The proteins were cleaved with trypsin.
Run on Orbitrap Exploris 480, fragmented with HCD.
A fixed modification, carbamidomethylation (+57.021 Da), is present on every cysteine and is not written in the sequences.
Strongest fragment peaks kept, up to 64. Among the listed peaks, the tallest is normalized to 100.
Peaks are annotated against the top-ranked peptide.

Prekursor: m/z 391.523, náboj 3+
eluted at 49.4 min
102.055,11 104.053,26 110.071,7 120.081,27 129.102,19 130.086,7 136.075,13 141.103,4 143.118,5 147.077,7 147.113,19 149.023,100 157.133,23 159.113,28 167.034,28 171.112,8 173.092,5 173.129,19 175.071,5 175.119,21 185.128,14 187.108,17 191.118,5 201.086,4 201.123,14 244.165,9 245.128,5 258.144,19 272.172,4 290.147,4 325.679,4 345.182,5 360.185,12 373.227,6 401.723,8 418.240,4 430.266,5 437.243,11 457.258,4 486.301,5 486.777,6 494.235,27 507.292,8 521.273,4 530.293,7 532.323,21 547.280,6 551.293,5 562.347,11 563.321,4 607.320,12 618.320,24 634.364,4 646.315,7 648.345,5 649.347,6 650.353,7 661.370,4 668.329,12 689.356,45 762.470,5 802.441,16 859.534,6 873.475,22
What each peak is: 175.12 [y1 +R]; 532.32 [y4 +PFL]; 661.37 [y5 +E]; 418.24 [y3-NH3]; 102.06 [immonium E]; 104.05 [immonium M]; 110.07 [immonium H]; 120.08 [immonium F]
Rank 1: MENHEPFLR - 90%
Mods: none
Molecular formula: C51H77N15O15S
Theoretical neutral mass: 1171.5444 Da
Intensity explained: 15%
Bonds covered: 3 of 8
Order not fixed by the main ion series: M1-H4, P6-L8
Apparently also in the isolation window: ISVAIAAEKDR [z=3] - 201.12 [b2]; 290.15 [y2]; 547.28 [y4]; 618.32 [y5]; 689.36 [y6]; 802.44 [y7]; 873.48 [y8]